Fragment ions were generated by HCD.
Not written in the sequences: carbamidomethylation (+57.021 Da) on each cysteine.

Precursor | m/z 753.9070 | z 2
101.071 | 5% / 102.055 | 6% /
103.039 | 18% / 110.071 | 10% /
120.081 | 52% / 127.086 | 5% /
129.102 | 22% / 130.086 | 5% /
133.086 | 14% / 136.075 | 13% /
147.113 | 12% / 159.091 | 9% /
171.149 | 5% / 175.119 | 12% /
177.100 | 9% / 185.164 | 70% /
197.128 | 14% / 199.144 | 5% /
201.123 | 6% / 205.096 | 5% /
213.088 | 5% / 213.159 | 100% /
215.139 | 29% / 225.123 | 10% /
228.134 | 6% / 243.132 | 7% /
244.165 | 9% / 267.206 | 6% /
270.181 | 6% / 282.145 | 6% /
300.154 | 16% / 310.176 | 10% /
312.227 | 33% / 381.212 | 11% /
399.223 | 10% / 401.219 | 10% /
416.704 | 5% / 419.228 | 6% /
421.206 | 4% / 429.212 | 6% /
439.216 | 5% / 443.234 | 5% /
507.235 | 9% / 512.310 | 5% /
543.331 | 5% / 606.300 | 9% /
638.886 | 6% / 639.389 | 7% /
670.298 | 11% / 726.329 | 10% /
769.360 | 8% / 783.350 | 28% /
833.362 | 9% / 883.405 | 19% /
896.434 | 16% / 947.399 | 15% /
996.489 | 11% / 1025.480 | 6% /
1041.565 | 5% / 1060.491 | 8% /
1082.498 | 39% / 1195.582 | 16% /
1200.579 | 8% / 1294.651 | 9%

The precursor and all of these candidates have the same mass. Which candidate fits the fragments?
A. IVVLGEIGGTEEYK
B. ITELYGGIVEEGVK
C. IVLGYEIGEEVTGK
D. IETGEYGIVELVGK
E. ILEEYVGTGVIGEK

Answer: A
Matched fragment ions of the b and y series: 12 for A, 2 for B, 3 for C, 2 for D and 1 for E.

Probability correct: 0.99
Interpreted peaks: [(102.055, "E immonium"), (129.102, "y1-H2O"), (130.086, "y1-NH3"), (136.075, "Y immonium"), (147.113, "y1"), (171.149, "int VV-CO"), (185.164, "a2"), (199.144, "int VV"), (213.159, "b2"), (215.139, "int EI-CO"), (225.123, "int EI-H2O"), (228.134, "int IGG"), (243.132, "int EI"), (270.181, "int VLG"), (282.145, "int LGE-H2O"), (300.154, "int LGE"), (310.176, "y2"), (312.227, "b3"), (399.223, "int VLGE"), (421.206, "y3-H2O"), (439.216, "y3"), (726.329, "y6"), (783.350, "y7"), (896.434, "y8"), (1025.480, "y9"), (1082.498, "y10"), (1195.582, "y11"), (1294.651, "y12")]